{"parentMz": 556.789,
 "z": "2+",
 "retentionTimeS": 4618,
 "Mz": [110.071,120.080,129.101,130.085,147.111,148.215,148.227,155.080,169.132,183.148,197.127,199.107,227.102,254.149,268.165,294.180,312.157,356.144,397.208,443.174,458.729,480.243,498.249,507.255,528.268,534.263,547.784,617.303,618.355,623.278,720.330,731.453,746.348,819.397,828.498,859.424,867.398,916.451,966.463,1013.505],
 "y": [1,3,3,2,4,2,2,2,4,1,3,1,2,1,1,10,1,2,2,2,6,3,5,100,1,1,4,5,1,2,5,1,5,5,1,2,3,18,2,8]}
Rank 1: VPGLEHGEFK (prob. 99%)
Chemical formula: C51H77N13O15
Theoretical neutral mass: 1111.5662 Da
Matched intensity: 89%
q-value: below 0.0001
From protein: Elongation factor 1-gamma 1 (FGENESH: predicted gene_11.40, A0A0K3CL51)
Protein positions: 53-62
Specificity: one end was not made by the enzyme
Peaks accounted for:
507.255: y9^2
916.451: y8
294.180: y2
1013.505: y9
458.729: y8^2
746.348: y6
617.303: y5
498.249: y9-H2O^2
819.397: b8
169.132: a2
547.784: p-H2O^2
147.111: y1
197.127: b2
480.243: y4
129.101: y1-H2O
120.080: immonium F
966.463: b9
859.424: y7
397.208: int(PGLE)
130.085: y1-NH3
155.080: int(PG)
254.149: b3
268.165: int(PGL)
110.071: immonium H
534.263: int(PGLEH)

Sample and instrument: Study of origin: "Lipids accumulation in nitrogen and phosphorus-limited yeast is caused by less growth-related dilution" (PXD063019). The study covers Yarrowia lipolytica and Rhodotorula toruloides. Proteolysis: trypsin. Fragmentation technique: HCD.